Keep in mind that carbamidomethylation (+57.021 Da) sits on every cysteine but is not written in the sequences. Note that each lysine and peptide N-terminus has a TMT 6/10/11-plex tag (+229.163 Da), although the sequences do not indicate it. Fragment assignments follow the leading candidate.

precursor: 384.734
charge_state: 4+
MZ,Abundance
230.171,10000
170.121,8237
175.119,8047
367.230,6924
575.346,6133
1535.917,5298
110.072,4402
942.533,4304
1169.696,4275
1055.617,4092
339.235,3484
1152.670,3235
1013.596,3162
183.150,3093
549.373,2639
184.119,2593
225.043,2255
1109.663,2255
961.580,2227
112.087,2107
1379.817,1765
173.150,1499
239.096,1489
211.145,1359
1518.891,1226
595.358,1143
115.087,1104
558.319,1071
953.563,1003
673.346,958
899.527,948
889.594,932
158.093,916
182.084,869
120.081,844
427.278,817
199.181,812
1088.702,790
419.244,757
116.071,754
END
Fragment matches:
- y1 +R, 175.119
- y4 +MLR, 575.346
- y9, 1169.696
- b1 +H, 367.230
- b1++, 184.119
- b6, 961.580
- y1-NH3, 158.093
- y3-NH3, 427.278
- y4-NH3, 558.319
- y5-NH3, 673.346
- y7-NH3, 942.533
- y8-NH3, 1055.617
- y9-NH3, 1152.670
- a1, 339.235
- a3, 549.373
- precursor, 1535.917
- internal-PL-CO, 183.150
- internal-PL, 211.145
- internal-PLIRD, 595.358
- immonium H, 110.072
- immonium R-NH3, 112.087
- intact tag, 230.171
Possible peptides:
1. HPLIRDMLRR - probable
Modifications: only the fixed ones
Formula: C64[13C]4H119N22[15N]O15S
Intensity explained: 72%
Bond coverage: 3 of 9
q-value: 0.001
Measured neutral mass: 1534.907 Da
Residues the ladder does not order: P2-D6, M7-R9

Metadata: Species: Homo sapiens. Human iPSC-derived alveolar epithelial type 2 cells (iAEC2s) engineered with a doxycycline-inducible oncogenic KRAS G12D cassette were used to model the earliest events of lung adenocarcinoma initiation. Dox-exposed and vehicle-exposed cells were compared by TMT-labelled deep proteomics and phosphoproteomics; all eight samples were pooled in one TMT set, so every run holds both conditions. Conditions of this sample: strain: iPSC line with NKX2-1 GFP and SFTPC tdTomato reporters; material: iPSC-derived alveolar epithelial type 2 cells; genotype: doxycycline-inducible KRAS G12D in AAVS1; extract: whole proteome; tmt mix: doxycycline vs vehicle. The peptides result from digestion with trypsin. MS used: Q Exactive HF-X. Note that fragments of known charge are reported as if singly charged.